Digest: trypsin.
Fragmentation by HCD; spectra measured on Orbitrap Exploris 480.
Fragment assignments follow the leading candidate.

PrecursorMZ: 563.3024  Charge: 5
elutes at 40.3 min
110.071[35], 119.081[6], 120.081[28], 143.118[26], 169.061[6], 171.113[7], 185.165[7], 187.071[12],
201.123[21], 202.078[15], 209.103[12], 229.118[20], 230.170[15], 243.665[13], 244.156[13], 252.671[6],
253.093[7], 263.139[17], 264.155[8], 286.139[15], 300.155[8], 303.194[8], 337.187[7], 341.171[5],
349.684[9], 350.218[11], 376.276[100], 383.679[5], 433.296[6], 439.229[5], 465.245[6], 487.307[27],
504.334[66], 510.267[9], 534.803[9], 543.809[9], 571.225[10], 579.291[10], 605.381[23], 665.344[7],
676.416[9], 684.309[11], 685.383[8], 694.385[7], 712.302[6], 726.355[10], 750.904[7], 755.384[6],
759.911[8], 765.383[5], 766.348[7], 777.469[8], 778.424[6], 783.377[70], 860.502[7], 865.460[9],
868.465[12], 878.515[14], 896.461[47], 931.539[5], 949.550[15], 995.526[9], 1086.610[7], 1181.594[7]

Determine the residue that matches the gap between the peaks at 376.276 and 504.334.
The residue mass of glutamine (Q) is 128.059, which matches the gap of 128.058.

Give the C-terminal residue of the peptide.
Lysine, symbol K.

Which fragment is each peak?
ion	m/z
imm(H)	110.07
imm(F)	120.08
internal-GI-CO	143.12
internal-EG-H2O	169.06
internal-GI	171.11
a2	185.17
internal-EG	187.07
internal-TV	201.12
internal-HA	209.10
internal-VE	229.12
tag ion	230.17
y2-NH3²⁺	244.16
y2²⁺	252.67
internal-HD	253.09
internal-VEG	286.14
internal-EGL	300.16
y3²⁺	303.19
b3	350.22
y1	376.28
b7-NH3²⁺	383.68
internal-TTVH	439.23
b4	465.25
y2-NH3	487.31
y2	504.33
y8-H2O²⁺	534.80
y8²⁺	543.81
b5	579.29
y3	605.38
y4	676.42
y11-H2O²⁺	685.38
y11²⁺	694.39
b6	726.36
y12-H2O²⁺	750.90
a7	755.38
y12²⁺	759.91
b7-NH3	766.35
y5	777.47
b7	783.38
y6-H2O	860.50
a8	868.47
y6	878.52
b8	896.46
y7-H2O	931.54
y7	949.55
b9	995.53
y8	1086.61
b11	1181.59

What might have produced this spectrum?
* VIHDNFGIVEGLMTTVHATTATQK[TMT6plex]: 99%

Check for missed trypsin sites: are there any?
None.